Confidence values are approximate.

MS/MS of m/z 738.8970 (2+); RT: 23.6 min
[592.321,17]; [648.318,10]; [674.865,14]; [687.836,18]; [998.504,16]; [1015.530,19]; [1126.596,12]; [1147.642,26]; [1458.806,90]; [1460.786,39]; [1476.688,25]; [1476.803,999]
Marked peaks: 998.504 [b8], 1126.596 [b9 +K]
Top hit: NLNREELEKGFK
How sure: about even

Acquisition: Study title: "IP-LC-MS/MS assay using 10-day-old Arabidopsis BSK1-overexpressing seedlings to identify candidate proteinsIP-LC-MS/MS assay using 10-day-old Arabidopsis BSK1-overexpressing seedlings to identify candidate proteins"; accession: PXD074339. Material from Arabidopsis thaliana was analysed. Cleavage enzyme: trypsin. The instrument was timsTOF Pro, and the fragmentation method was CID.